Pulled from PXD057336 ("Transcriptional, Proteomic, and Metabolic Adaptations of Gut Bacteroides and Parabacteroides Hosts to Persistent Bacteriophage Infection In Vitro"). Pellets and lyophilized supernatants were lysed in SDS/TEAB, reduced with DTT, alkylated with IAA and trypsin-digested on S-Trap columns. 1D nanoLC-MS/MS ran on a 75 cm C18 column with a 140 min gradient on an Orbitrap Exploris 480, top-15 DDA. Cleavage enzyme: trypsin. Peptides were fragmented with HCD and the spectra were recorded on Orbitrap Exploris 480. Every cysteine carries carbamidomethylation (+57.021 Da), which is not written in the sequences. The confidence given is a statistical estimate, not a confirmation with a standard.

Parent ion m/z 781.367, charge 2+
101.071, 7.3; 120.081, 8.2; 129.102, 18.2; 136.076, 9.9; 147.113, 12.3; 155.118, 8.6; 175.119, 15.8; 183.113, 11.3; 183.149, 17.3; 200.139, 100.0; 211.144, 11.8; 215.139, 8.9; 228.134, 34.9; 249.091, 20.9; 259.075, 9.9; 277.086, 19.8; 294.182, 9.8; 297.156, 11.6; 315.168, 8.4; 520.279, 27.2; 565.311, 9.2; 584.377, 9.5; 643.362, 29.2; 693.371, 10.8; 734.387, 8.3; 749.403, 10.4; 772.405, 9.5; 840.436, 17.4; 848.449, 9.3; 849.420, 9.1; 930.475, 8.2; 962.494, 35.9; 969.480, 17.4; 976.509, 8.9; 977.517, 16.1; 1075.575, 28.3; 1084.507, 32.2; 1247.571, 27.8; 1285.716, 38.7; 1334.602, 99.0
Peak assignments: 175.119 y1 | 565.311 y4 | 693.371 y5 | 840.436 y6 | 969.480 y7 | 1084.507 y8 | 1247.571 y9 | 1334.602 y10 | 228.134 b2 | 315.168 b3 | 297.156 b3-H2O | 200.139 a2 | 101.071 immonium Q | 120.081 immonium F | 136.076 immonium Y
Likeliest peptide: NISYDEFQQYVR (almost certain)
Formula: C70H100N18O23
Theoretical neutral mass: 1560.7209 Da
Share of listed intensity explained: 51%
Precursor neutral mass: 1560.719 Da
Order not fixed by the main ion series: N1-I2, Q9-V11
Likely interfering peptide: M[Oxidation]EPIINSQLPEFK, charge 2, m/z 781.40; its peaks: 147.113 y1 | 277.086 b2 | 294.182 y2 | 520.279 y4 | 848.449 y7 | 962.494 y8 | 1075.575 y9 | 1285.716 y11